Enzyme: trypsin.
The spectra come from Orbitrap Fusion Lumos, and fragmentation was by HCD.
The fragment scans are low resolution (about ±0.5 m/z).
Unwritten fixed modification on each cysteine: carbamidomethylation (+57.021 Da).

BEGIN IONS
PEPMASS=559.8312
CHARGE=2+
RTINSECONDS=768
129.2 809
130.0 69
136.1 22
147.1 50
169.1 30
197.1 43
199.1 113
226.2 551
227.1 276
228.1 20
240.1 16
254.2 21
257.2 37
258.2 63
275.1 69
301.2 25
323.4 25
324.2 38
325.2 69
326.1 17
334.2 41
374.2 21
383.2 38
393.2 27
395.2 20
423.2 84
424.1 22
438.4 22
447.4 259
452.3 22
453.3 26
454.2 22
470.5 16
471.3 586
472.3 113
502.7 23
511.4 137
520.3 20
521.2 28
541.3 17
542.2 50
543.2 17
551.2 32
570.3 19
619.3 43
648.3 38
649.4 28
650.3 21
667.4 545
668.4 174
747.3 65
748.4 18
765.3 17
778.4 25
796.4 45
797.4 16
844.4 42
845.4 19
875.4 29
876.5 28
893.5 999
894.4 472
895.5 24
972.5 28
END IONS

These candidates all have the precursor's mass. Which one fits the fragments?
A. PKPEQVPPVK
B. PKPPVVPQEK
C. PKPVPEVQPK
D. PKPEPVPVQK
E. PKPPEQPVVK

D fits best. The matched b and y ions number 11 for A, 9 for B, 16 for C, 19 for D and 10 for E.

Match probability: 99%
Fragment ions: y(1)-H2O or y(2)-H2O 2+ at 129.2, y(1) at 147.1, b(2) at 226.2, y(2)-H2O at 257.2, y(2)-NH3 at 258.2, y(2) at 275.1, y(6) 2+ at 334.2, y(3) at 374.2, b(8) 2+ at 423.2, y(8) 2+ at 447.4, b(4) at 452.3, y(4)-H2O at 453.3, y(4) at 471.3, y(4) iso1 at 472.3, y(9) 2+ at 511.4, a(5) at 521.2, b(6) at 648.3, y(6) at 667.4, y(6) iso1 at 668.4, y(7)-H2O at 778.4, y(7) at 796.4, y(7) iso1 at 797.4, b(8) at 844.4, b(8) iso1 at 845.4, y(8)-H2O at 875.4, y(8) at 893.5, y(8) iso1 at 894.4, b(9) at 972.5